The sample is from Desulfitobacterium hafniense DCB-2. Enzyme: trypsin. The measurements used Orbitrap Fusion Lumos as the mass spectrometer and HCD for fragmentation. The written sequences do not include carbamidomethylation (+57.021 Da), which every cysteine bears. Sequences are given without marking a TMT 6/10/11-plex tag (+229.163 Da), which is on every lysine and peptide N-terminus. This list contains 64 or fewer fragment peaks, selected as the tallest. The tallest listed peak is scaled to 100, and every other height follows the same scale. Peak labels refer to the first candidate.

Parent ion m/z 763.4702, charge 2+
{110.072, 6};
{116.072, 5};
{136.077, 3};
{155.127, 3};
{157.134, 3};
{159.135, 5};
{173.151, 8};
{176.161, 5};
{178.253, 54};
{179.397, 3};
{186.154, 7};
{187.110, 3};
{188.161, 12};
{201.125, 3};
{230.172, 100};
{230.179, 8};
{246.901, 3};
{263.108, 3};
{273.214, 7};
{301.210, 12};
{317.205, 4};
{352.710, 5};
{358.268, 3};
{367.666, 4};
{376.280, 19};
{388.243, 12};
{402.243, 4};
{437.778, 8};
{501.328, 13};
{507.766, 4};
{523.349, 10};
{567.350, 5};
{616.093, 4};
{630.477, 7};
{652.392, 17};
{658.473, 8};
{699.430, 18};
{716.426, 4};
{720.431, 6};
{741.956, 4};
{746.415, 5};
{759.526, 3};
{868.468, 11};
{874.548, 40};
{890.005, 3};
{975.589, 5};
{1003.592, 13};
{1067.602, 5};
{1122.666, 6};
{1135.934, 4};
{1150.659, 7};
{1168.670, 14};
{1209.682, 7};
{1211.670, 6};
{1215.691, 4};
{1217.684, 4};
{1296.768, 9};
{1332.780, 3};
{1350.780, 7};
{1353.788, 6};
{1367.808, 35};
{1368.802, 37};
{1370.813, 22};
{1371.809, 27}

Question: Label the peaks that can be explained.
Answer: 376.280 y1 +K | 523.349 y2 +F | 652.392 y3 +E | 868.468 y5 +TD | 301.210 b1 +A | 658.473 b2 +K | 759.526 b3 +T | 874.548 b4 +D | 437.778 b4++ | 1003.592 b5 +E | 1150.659 b6 +F | 358.268 y1-H2O | 273.214 a1 | 630.477 a2 | 1122.666 a6 | 230.172 whole tag

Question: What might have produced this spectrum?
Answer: AKTDEFK (99%)

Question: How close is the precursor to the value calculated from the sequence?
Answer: A theoretical m/z of 763.4633 puts the error at +9.0 ppm.

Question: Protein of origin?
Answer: Protein translocase subunit SecA (secA, Q24MT3), residues 42 to 48.

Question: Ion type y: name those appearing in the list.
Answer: y1, y2, y3 and y5.

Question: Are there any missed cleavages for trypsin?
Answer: Missed cleavages: 1; C-terminal to K2.